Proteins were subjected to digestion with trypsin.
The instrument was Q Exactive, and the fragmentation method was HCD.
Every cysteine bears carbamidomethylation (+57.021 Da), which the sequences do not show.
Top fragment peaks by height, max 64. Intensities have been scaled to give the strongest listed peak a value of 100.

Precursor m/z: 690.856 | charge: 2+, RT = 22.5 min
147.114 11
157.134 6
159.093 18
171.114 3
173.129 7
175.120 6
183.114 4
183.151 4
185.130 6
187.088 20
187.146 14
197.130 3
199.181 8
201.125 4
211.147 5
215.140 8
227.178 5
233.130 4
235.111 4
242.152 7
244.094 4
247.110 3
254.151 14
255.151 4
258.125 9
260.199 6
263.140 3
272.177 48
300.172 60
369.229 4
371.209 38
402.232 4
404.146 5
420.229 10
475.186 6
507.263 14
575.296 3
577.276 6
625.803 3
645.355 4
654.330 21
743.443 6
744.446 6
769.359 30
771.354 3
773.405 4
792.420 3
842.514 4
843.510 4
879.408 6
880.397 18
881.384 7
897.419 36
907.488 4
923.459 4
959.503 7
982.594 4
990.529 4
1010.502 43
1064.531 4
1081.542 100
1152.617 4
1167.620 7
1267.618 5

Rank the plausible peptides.
LWALQDFSCLK (prob. 0.99)

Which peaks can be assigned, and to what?
m/z 147.114: y1
m/z 157.134: int. AL-28
m/z 159.093: W immonium
m/z 185.130: int. AL
m/z 235.111: int. FS
m/z 242.152: int. LQ
m/z 244.094: int. QD
m/z 258.125: int. WA
m/z 260.199: y2
m/z 272.177: a2
m/z 300.172: b2
m/z 371.209: b3
m/z 420.229: y3
m/z 507.263: y4
m/z 625.803: y10-17^2
m/z 654.330: y5
m/z 769.359: y6
m/z 879.408: y7-18
m/z 880.397: y7-17
m/z 897.419: y7
m/z 1010.502: y8
m/z 1081.542: y9
m/z 1267.618: y10

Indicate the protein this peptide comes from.
Transducin beta-like protein 3 (TBL3, Q12788), residues 547 to 557.